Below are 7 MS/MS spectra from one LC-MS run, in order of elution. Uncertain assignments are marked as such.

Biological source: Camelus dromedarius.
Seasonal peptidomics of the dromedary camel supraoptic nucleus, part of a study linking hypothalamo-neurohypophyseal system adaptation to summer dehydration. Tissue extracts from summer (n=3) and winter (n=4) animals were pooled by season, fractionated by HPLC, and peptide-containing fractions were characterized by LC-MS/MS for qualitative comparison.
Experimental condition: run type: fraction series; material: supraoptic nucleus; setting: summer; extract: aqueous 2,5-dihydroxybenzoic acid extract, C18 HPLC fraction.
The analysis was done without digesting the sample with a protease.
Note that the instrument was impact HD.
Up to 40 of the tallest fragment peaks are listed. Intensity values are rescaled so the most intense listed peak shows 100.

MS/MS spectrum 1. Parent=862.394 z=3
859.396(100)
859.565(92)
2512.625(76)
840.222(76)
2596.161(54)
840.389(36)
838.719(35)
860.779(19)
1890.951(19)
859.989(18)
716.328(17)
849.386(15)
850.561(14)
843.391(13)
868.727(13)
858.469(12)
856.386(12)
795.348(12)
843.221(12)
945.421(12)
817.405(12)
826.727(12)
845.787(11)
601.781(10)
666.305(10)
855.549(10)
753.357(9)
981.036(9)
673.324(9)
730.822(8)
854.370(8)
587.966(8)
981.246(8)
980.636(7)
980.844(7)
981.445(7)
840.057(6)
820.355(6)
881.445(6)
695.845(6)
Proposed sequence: none found

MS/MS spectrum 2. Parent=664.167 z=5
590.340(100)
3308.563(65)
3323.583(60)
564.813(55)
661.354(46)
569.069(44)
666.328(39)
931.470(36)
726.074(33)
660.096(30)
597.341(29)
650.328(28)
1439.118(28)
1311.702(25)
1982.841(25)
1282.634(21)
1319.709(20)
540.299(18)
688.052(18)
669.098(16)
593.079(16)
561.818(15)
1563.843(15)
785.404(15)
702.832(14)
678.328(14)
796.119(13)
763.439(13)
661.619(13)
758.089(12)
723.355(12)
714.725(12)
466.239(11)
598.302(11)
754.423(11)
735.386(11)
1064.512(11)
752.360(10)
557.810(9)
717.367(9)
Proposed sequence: no peptide assigned

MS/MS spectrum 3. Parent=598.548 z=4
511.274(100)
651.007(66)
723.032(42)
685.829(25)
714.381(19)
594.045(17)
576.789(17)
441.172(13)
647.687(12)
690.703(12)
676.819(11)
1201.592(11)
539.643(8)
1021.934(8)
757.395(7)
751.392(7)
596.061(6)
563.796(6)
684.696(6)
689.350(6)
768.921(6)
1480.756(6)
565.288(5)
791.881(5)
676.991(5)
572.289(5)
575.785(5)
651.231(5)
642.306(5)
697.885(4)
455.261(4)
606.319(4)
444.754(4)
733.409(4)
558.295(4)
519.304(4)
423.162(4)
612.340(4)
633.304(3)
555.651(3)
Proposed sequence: SHTDIRVPDFSDYRRAEVLD (highly likely)
Fragment matches: b4-H2O = 423.16, b4 = 441.17, y8++ = 511.27, b10-H2O++ = 575.79, y19++++ = 576.79, parent-H2O++++ = 594.05, y16+++ = 651.01, b12-H2O++ = 676.82, b12++ = 685.83, y17+++ = 689.35, y18+++ = 723.03, y13++ = 791.88

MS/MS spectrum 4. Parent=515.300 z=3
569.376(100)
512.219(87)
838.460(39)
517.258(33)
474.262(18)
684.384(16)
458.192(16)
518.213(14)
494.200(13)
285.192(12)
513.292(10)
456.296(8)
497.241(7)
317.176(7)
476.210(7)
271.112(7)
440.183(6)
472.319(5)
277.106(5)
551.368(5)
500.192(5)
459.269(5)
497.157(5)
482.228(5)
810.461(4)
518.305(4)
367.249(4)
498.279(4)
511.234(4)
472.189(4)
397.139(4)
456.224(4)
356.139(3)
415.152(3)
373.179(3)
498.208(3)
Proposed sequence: (pyro)-QFRVIGPGHPIRAL (highly likely)
Fragment matches: y5++ = 285.19, y9++ = 459.27, y4 = 472.32, y5 = 569.38, b6 = 684.38, a8 = 810.46, b8 = 838.46

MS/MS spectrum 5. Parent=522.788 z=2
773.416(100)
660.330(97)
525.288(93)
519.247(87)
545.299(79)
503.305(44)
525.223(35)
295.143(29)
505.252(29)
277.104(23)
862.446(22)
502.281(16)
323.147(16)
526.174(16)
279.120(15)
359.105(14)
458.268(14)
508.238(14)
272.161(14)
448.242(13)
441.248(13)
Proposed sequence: unknown

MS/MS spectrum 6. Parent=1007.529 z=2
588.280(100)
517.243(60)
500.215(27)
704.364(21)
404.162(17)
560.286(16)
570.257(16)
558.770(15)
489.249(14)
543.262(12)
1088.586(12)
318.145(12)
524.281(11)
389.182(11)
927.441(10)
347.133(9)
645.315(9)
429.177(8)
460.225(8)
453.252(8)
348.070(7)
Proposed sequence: AQM(ox)GLAPLEGIGRPEQALF (more likely than not)
Fragment matches: internal-M(ox)GL = 318.15, b3 = 347.13, internal-M(ox)GLA = 389.18, b4 = 404.16, a5 = 489.25, b5-NH3 = 500.22, b5 = 517.24, b6-CH4SO = 524.28, a6 = 560.29, b6 = 588.28, y6 = 704.36

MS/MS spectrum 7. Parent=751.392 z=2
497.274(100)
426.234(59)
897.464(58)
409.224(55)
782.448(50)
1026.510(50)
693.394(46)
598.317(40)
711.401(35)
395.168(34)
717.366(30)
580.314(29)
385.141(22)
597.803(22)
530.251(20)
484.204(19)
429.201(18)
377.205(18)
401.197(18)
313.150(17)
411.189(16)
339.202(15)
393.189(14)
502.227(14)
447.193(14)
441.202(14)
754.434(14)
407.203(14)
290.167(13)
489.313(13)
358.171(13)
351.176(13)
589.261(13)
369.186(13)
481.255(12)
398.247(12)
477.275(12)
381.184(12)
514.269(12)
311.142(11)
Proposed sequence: SPQLATLADEVSASL (almost certain)
Fragment matches: y3 = 290.17, b3 = 313.15, internal-PQL = 339.20, y4 = 377.21, b4 = 426.23, b5 = 497.27, b6-H2O = 580.31, b6 = 598.32, b7-H2O = 693.39, b7 = 711.40, b8 = 782.45, b9 = 897.46, b10 = 1026.51